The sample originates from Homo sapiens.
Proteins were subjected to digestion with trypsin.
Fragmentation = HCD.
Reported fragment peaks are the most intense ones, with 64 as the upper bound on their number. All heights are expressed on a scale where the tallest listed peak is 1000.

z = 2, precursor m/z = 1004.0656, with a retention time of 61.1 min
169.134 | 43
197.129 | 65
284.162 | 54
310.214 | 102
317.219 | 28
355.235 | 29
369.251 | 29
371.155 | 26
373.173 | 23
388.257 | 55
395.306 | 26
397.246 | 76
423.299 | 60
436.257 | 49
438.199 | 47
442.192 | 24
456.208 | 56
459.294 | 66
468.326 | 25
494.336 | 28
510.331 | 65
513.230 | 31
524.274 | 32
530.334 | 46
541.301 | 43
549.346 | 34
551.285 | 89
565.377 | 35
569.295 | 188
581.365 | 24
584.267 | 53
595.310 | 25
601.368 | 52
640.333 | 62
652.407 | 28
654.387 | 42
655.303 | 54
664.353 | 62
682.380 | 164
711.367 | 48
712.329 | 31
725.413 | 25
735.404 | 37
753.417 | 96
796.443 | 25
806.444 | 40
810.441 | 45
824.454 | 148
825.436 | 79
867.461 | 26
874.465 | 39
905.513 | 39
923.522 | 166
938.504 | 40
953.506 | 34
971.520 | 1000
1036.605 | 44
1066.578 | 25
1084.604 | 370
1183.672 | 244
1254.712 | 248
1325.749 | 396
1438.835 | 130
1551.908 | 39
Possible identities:
1) GDSPVLIAAVIPGSQ[Deamidated]AAAAGLK	0.99
Mods: deamidation on Q15
Formula: C89H151N23O29
Calculated monoisotopic mass: 2006.1048 Da
Intensity explained: 83%
Source protein: Rhophilin-1 (RHPN1, Q8TCX5)
Precursor neutral mass: 2006.117 Da
Residues whose order the peaks leave open: G1-V5, G13-Q15, G20-K22
Marked peaks:
169.134: int. PV-CO
197.129: int. PV
284.162: int. SPV
310.214: int. PVL
317.219: y3+
355.235: int. IAAV
369.251: int. LIAA
371.155: int. PGSQ[Deamidated]
388.257: y4+
397.246: int. SPVL
423.299: int. PVLI
438.199: b5-H2O+
442.192: int. PGSQ[Deamidated]A
456.208: b5+
459.294: y5+
494.336: int. PVLIA
513.230: int. PGSQ[Deamidated]AA
530.334: y6+
541.301: a6+
551.285: b6-H2O+
565.377: int. PVLIAA
569.295: b6+
601.368: y7+
654.387: a7+
682.380: b7+
735.404: b8-H2O+
753.417: b8+
806.444: b9-H2O+
824.454: b9+
874.465: y10+
905.513: b10-H2O+
923.522: b10+
953.506: y11-H2O+
971.520: y11+
1036.605: b11+
1084.604: y12+
1183.672: y13+
1254.712: y14+
1325.749: y15+
1438.835: y16+
1551.908: y17+